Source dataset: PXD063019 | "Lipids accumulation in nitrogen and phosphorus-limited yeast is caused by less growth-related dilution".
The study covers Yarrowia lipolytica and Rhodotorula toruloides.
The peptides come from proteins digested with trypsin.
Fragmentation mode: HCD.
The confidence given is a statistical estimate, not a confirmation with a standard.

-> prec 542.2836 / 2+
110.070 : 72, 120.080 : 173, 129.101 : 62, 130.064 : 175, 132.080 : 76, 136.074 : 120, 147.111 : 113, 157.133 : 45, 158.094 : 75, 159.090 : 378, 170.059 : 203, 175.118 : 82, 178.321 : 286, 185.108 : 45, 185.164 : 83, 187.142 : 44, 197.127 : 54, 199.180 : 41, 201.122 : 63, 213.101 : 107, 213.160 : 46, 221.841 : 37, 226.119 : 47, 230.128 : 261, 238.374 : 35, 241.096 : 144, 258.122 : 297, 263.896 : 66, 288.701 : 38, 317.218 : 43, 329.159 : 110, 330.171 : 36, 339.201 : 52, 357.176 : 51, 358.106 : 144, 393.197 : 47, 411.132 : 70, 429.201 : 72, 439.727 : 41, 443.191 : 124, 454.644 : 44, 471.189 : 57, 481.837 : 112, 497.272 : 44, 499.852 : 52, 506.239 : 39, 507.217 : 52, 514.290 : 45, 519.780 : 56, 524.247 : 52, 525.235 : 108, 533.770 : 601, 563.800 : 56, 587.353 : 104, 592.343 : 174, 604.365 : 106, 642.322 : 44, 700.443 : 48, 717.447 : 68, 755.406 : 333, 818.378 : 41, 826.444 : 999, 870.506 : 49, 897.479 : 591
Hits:
1. WAAYFQGLK: 99%
Modifications: none; Calculated mass: 1082.5549 Da; Matched intensity: 54%; Observed mass: 1082.553 Da; Termini: one end was not made by the enzyme; Residues the ladder does not order: F5-Q6, G7-L8
Explained peaks: immonium F 120.080 | y1-H2O 129.101 | immonium Y 136.074 | y1 147.111 | immonium W 159.090 | a2 230.128 | b2 258.122 | y3 317.218 | b3 329.159 | p-NH3^2 533.770 | y5 592.343 | y6 755.406 | y7 826.444 | y8 897.479